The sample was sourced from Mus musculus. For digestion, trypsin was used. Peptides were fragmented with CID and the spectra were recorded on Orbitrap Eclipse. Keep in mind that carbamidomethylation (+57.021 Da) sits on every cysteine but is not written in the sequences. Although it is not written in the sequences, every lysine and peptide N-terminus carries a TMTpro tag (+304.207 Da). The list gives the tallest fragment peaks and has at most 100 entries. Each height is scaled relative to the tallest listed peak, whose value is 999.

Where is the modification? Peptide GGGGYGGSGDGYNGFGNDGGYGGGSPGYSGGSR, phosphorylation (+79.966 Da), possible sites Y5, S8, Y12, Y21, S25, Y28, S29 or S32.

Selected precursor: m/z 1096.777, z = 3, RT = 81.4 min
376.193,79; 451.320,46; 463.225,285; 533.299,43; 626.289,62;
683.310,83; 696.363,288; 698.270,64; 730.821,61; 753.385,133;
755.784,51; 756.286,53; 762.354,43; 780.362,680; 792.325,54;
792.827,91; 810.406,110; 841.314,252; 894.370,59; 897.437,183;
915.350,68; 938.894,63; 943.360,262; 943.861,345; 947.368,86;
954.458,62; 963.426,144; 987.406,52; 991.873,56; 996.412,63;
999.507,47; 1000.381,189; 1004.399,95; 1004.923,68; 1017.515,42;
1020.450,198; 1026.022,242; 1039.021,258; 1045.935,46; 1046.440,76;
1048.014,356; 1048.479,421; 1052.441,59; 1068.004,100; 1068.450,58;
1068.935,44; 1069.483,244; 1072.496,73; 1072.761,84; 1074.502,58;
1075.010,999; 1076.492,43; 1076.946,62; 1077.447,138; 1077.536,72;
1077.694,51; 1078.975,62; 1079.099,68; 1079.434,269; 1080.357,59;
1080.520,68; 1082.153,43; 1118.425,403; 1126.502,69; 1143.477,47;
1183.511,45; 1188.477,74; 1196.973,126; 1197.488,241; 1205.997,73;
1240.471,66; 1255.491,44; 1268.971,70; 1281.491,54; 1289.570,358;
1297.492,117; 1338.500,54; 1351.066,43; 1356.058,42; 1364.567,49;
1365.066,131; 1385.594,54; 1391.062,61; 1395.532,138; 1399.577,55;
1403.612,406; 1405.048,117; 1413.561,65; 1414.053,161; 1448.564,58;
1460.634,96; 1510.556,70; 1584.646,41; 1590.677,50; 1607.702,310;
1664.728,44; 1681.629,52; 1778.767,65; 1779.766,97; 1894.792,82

Agreement with y(6) at 626.289, y(7) at 683.310 and y(8) at 780.362 is found for S25 but not for Y28. Judged by y(9) at 947.368 and y(12) at 1118.425, the fit is to S25 and not to Y21. The modification must be on S25, not on S29, to fit y(5) at 463.225, y(7) at 683.310 and y(8) at 780.362. The location is S25: GGGGYGGSGDGYNGFGNDGGYGGGS[+79.9663]PGYSGGSR.

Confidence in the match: 0.99
Peak identities: 376.19 = y(4), 463.23 = y(5), 626.29 = y(6), 683.31 = y(7), 780.36 = y(8), 947.37 = y(9), 1118.43 = y(12), 1281.49 = y(13), 1338.50 = y(14), 1395.53 = y(15), 698.27 = y(15)++, 1510.56 = y(16), 755.78 = y(16)++, 1681.63 = y(18), 841.31 = y(18)++, 943.36 = y(20)++, 1000.38 = y(21)++, 533.30 = b(4), 696.36 = b(5), 753.39 = b(6), 810.41 = b(7), 897.44 = b(8), 954.46 = b(9), 1069.48 = b(10), 1126.50 = b(11), 1289.57 = b(12), 1403.61 = b(13), 1460.63 = b(14), 1607.70 = b(15), 1664.73 = b(16), 1778.77 = b(17), 762.35 = y(8)-H2O, 963.43 = y(11)-H3PO4, 1020.45 = y(12)-H3PO4, 1183.51 = y(13)-H3PO4, 792.33 = y(18)-H3PO4++, 894.37 = y(20)-H3PO4++, 991.87 = y(21)-NH3++, 1385.59 = b(13)-H2O, 1590.68 = b(15)-NH3, 756.29 = y(16)++ 13C, 792.83 = y(18)-H3PO4++ 13C, 943.86 = y(20)++ 13C, 1779.77 = b(17) 13C